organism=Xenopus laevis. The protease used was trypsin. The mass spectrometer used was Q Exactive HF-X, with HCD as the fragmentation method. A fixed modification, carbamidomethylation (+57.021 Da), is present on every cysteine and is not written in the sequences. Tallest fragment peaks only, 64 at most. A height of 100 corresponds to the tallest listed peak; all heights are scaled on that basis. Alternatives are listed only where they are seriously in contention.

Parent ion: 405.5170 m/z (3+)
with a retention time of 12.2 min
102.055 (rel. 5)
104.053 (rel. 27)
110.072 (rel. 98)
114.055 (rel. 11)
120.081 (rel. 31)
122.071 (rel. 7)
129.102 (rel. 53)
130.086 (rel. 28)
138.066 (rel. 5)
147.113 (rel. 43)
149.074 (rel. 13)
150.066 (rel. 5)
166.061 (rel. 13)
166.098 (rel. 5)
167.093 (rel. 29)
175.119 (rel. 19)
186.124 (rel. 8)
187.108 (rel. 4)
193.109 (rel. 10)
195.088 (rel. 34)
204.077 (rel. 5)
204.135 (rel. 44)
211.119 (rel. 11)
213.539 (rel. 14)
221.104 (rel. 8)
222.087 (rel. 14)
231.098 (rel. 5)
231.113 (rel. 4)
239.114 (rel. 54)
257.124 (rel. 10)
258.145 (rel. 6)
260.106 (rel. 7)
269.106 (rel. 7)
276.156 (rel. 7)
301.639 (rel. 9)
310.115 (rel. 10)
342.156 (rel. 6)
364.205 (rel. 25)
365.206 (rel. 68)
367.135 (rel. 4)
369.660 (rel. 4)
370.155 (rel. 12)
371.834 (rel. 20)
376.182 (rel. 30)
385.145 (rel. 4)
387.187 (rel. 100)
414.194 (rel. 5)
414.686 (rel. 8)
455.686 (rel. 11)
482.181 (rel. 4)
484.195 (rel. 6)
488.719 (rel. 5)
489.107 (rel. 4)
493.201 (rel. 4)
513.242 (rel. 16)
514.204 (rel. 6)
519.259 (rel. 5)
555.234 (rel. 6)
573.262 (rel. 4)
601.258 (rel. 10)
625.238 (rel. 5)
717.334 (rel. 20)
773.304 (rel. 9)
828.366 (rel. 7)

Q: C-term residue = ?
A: Lysine (K)

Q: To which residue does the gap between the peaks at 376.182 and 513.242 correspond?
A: Difference 137.060, in line with histidine (H) (residue mass 137.059).

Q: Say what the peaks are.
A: 147.113 y1 | 204.135 y2 | 376.182 y4 | 513.242 y5 | 257.124 y5^2 | 717.334 y7 | 488.719 y9^2 | 371.834 y10^3 | 239.114 b2 | 370.155 b3 | 555.234 b5 | 129.102 y1-H2O | 130.086 y1-NH3 | 186.124 y2-H2O | 187.108 y2-NH3 | 828.366 y8-NH3 | 414.194 y8-H2O^2 | 414.686 y8-NH3^2 | 221.104 b2-H2O | 211.119 a2 | 342.156 a3 | 167.093 internal HG-CO | 195.088 internal HG | 260.106 internal MQ | 269.106 internal HM | 310.115 internal HGD | 367.135 internal HGDG | 104.053 M immonium | 110.072 H immonium | 120.081 F immonium

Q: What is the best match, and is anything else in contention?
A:
1. THMQGFHGDGK (prob. 99%)